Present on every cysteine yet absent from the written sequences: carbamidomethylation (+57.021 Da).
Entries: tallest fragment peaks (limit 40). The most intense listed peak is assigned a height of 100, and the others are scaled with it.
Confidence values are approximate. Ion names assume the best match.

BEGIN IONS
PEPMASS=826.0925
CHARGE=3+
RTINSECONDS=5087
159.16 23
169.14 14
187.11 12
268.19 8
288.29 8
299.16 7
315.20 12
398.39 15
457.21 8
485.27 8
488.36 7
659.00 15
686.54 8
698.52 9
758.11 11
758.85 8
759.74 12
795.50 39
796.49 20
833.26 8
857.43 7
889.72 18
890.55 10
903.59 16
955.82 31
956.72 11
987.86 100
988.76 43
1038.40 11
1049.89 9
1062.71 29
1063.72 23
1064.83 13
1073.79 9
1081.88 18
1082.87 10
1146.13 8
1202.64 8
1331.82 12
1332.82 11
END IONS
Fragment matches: 159.16 is a2; 169.14 is b2-H2O; 187.11 is b2; 288.29 is y2; 315.20 is b3; 485.27 is b5-H2O; 488.36 is y4; 659.00 is y18^3; 759.74 is y14^2; 795.50 is b8-NH3; 796.49 is b8-NH3 M+1; 833.26 is y15^2; 857.43 is b17-H2O^2; 889.72 is y16^2; 903.59 is y8; 987.86 is y18^2; 1038.40 is y19^2; 1073.79 is y10; 1081.88 is y20^2; 1202.64 is y11; 1331.82 is y12; 1332.82 is y12 M+1
Plausible peptides:
1) SVQSTPVLM[+15.9949]SVEEAVSAEKEAIR (confidence 0.99)
Mods: oxidation on M9; Formula: C104H178N28O39S; Monoisotopic mass: 2475.2527 Da; Precursor error: +1.2 ppm; Matched intensity: 60%; Observed mass: 2475.256 Da

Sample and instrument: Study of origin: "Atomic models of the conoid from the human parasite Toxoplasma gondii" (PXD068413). Sample origin: Toxoplasma gondii. The proteins underwent trypsin digestion. The peptides were measured on Orbitrap Eclipse. Fragment m/z values are accurate only to about 0.5.